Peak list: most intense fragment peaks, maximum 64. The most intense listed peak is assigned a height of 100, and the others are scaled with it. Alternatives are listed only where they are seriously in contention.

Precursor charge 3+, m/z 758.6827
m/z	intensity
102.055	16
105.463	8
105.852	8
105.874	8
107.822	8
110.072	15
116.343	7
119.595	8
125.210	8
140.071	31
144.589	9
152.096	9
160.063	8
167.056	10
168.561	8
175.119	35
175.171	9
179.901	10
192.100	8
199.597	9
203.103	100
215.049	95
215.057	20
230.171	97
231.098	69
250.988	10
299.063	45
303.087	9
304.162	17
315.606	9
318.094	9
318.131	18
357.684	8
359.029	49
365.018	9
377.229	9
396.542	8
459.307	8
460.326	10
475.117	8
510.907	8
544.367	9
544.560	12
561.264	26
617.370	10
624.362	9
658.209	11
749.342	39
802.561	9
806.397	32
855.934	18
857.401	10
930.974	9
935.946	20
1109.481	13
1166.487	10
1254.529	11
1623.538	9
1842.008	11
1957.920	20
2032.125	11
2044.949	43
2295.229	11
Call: TESSC[Carbamidomethyl]VK[TMT6plex]SGSGSESTGAEER
Probability correct: 0.90
PTMs: carbamidomethylation on C5 and a TMT 6/10/11-plex tag on K7 | Mass error: -0.8 ppm | Bond coverage: 8 of 19 | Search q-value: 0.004 | Organism: Homo sapiens | Measured neutral mass: 2273.026 Da | Order taken from the database: T1-E2, S4-S8, S10-E13, S14-T15, G16-E18
Labelled peaks:
mz,ion
102.06,imm. E
175.12,y1+
203.10,a2+
230.17,whole tag
231.10,b2+
304.16,y2+
318.13,b3+
544.37,internal-VK[TMT6plex]S
561.26,y5+
617.37,internal-C[Carbamidomethyl]VK[TMT6plex]
749.34,y7+
857.40,b15++
1109.48,y11+
1166.49,y12+

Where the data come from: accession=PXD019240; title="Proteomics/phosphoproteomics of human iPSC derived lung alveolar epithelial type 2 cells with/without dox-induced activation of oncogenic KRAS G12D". Organism: Homo sapiens. The peptides come from proteins digested with trypsin. The spectra were recorded on Q Exactive HF-X. Note that fragments of known charge are reported as if singly charged.